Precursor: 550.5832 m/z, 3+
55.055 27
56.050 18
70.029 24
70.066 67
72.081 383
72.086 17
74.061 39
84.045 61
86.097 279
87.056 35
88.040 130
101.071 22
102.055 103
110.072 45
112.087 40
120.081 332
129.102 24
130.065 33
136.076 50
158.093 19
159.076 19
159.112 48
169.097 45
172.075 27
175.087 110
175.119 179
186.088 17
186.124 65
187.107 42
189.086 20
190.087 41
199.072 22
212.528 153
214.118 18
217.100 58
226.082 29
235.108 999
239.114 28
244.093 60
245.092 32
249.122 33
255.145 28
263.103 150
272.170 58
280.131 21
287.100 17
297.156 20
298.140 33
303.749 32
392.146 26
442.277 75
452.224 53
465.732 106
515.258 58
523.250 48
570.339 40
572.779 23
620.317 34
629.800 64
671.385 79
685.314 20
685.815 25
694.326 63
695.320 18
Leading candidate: DFENVDAGMRPNER
P(correct): 0.99
Other candidates: none
Modified residues: none
Calculated monoisotopic mass: 1648.7264 Da
Bonds covered: 7 of 13
Source protein: ABC-type quaternary amine transporter (FTRO_0050900, A0A3F3H3T1)
Annotated peaks: 235.108 a2, 72.081 imm. V, 120.081 imm. F, 175.119 y1, 263.103 b2, 88.040 a1, 465.732 y8++, 102.055 imm. E, 70.066 imm. P, 186.124 internal NV-CO, 629.800 y11++, 694.326 y12++, 84.045 imm. E-H2O, 244.093 internal EN, 515.258 y4, 523.250 y9++, 112.087 imm. R-NH3, 87.056 imm. N, 245.092 b2-H2O, 226.082 internal EN-H2O, 392.146 b3, 685.815 y12-NH3++, 572.779 y10++, 685.314 y12-H2O++, 158.093 y1-NH3, 214.118 internal NV

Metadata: The sample was prepared from Fructobacillus tropaeoli. The sample: strain: CRL 2034; material: cell-free extract; medium: MRSf; time: 24 h growth; extract: size-exclusion chromatography selenium peak fraction, trypsin digest. Cleaved with trypsin. The measurements used Q Exactive HF as the mass spectrometer and HCD for fragmentation.